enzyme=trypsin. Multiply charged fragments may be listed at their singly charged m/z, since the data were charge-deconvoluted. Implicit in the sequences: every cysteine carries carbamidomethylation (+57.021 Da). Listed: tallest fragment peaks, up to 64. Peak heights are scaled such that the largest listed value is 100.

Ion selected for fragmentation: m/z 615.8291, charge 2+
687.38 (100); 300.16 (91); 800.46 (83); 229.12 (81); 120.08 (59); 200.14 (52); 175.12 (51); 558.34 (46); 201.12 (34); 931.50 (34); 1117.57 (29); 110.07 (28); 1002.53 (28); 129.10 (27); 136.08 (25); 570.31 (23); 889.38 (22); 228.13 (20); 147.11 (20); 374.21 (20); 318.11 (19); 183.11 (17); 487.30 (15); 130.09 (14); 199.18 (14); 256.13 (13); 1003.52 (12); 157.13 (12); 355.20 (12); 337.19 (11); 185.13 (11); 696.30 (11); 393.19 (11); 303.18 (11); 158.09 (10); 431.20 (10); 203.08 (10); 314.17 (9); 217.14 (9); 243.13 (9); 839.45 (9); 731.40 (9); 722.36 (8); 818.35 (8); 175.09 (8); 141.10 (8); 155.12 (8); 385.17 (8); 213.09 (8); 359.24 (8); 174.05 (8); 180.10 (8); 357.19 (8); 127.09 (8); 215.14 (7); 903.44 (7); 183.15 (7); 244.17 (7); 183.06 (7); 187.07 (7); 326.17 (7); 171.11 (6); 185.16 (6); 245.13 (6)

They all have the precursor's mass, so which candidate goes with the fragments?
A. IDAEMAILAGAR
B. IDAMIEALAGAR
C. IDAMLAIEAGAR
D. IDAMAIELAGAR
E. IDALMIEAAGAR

B - IDAMIEALAGAR. How many b and y ions match? 9 for A, 13 for B, 11 for C, 11 for D and 9 for E.

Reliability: 0.99
What each peak is: 157.13 is internal-AL-CO; 158.09 is y1-NH3; 175.09 is internal-AM-CO; 175.12 is y1; 185.13 is internal-AL; 187.07 is internal-DA; 201.12 is a2; 203.08 is internal-AM; 215.14 is internal-IE-CO; 217.14 is internal-MI-CO; 229.12 is b2; 243.13 is internal-IE; 245.13 is internal-MI; 300.16 is b3; 303.18 is y3; 314.17 is internal-IEA; 318.11 is internal-DAM; 357.19 is y4-NH3; 374.21 is y4; 431.20 is b4; 487.30 is y5; 558.34 is y6; 687.38 is y7; 800.46 is y8; 931.50 is y9; 1002.53 is y10; 1117.57 is y11